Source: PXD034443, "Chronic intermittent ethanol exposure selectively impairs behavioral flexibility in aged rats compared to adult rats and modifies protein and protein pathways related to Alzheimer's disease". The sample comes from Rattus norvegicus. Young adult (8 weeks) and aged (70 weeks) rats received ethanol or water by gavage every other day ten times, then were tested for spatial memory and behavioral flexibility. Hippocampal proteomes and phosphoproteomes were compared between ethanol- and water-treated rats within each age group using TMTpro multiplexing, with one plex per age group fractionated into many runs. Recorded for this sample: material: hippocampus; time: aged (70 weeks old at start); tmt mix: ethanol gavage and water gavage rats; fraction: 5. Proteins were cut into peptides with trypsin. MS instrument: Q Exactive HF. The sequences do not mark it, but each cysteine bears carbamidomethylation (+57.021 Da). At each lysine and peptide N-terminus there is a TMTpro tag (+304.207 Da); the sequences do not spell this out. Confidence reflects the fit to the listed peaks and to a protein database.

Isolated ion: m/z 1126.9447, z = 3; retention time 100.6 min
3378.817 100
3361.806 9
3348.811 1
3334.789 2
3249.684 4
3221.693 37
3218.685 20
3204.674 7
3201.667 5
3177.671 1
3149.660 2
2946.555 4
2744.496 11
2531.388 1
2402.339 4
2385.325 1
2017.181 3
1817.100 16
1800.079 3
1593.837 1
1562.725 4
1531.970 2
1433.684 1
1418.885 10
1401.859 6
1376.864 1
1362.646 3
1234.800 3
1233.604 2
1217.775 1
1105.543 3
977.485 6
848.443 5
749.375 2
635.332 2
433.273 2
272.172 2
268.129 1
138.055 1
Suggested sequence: QSDNVEQQEAEPSTLPSPLGLLSLLRPR - almost certain, 99%
PTMs: only the fixed ones | Calculated monoisotopic mass: 3377.8115 Da | Precursor error: +0.2 ppm | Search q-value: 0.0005 | Protein: ATP-binding cassette sub-family A member 2 (Abca2, Q9ESR9) | Location: 2365-2392
Annotated peaks: 272.172 (y2); 433.273 (b1); 635.332 (b3); 749.375 (b4); 848.443 (b5); 977.485 (b6); 1105.543 (b7); 1217.775 (y11-NH3); 1233.604 (b8); 1234.800 (y11); 1362.646 (b9); 1401.859 (y13-NH3); 1418.885 (y13); 1433.684 (b10); 1531.970 (y14); 1562.725 (b11); 1800.079 (y17-NH3); 1817.100 (y17); 2017.181 (y19); 2385.325 (y22-NH3); 2402.339 (y22); 2531.388 (y23); 2744.496 (y25); 2946.555 (y27); 3378.817 (parent)